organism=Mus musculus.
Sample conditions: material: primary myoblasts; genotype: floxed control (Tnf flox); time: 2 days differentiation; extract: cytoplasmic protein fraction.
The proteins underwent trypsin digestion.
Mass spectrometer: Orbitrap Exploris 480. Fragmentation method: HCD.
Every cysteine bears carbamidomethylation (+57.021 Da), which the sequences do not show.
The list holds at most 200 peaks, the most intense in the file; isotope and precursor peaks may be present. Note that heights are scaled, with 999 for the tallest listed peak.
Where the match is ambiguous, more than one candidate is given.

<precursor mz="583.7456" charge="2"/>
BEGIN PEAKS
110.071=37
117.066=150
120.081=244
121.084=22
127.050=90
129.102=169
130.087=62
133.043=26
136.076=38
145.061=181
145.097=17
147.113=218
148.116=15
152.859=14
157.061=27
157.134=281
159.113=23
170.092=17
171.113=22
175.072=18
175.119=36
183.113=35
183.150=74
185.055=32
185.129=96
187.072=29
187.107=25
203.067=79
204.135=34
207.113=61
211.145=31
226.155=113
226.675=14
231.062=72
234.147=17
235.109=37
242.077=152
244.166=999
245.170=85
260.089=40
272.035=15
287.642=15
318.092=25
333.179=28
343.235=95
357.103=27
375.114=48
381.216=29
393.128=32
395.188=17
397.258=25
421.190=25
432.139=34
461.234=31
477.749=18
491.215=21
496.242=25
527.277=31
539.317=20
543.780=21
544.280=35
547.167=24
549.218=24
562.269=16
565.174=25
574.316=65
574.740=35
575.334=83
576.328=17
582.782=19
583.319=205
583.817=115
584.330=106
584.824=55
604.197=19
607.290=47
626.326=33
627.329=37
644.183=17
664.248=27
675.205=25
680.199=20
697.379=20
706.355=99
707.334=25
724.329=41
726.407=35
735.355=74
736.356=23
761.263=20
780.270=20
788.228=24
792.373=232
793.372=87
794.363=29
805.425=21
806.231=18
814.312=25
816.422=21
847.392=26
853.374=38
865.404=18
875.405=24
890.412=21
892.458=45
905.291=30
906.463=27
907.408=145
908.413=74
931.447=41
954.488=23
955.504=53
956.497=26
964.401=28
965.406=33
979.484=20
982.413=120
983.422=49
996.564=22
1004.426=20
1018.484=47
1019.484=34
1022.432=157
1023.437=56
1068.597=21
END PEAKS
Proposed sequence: GSDDGCTMVPK (0.99)
Modifications: only the fixed ones
Formula: C45H75N13O19S2
Calculated monoisotopic mass: 1165.4744 Da
Share of listed intensity explained: 50%
Bonds covered: 7 of 10
Protein: Sphingomyelin phosphodiesterase 2 (Smpd2, O70572)
Observed mass: 1165.477 Da
Order taken from the database: G1-S2, C6-M8
Explained peaks: [(147.113, "y1"), (244.166, "y2"), (343.235, "y3"), (735.355, "y6"), (792.373, "y7"), (907.408, "y8"), (1022.432, "y9"), (145.061, "b2"), (260.089, "b3"), (375.114, "b4"), (432.139, "b5"), (129.102, "y1-H2O"), (130.087, "y1-NH3"), (226.155, "y2-H2O"), (1004.426, "y9-H2O"), (127.050, "b2-H2O"), (242.077, "b3-H2O"), (357.103, "b4-H2O"), (675.205, "b7-H2O"), (117.066, "a2"), (574.740, "precursor-H2O^2+"), (175.072, "SD-CO internal"), (185.055, "SD-H2O internal"), (203.067, "SD internal"), (231.062, "DD internal"), (318.092, "SDD internal"), (393.128, "CTM internal"), (133.043, "C(cam) immonium"), (148.116, "y1 isotope"), (245.170, "y2 isotope"), (736.356, "y6 isotope"), (793.372, "y7 isotope"), (908.413, "y8 isotope"), (1023.437, "y9 isotope")]